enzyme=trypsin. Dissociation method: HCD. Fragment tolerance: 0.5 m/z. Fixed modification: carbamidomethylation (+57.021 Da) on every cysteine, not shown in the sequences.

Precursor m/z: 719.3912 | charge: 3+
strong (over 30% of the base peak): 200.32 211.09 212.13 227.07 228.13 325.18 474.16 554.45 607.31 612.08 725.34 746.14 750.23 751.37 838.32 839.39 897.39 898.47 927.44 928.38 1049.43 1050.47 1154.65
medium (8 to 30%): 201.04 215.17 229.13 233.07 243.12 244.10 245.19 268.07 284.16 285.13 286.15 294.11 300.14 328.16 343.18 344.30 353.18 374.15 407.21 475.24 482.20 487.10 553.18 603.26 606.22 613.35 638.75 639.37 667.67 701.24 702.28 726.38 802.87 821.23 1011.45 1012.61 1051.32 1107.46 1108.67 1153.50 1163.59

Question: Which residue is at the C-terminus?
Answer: R = arginine.

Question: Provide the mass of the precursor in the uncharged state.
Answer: 2155.152 Da, which is the difference m/z − 1.00728 multiplied by 3.

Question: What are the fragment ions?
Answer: 474.16 y4+, 603.26 y5+ +E, 750.23 y6+ +F, 897.39 y7+ +F, 1107.46 y9+ +PL, 554.45 y9++, 211.09 b2+ +IP, 612.08 b5+ +TWN, 725.34 b6+ +I, 838.32 b7+ +I, 1049.43 b9+ +PN, 927.44 b16++, 294.11 b3-H2O+, 284.16 a3+, 726.38 b6+ isotope, 751.37 y6+ isotope

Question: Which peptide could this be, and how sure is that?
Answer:
* IPTWNIIPNPLFFEAVER, probability 99%

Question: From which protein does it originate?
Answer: Uncharacterized lipoprotein YfjD (yfjD, O31555), residues 132 to 149.

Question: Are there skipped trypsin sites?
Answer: No.

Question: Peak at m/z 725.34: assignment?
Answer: For m/z 725.34, the assignment is b6+: the first 6 residues (IPTWNI), charge 1+.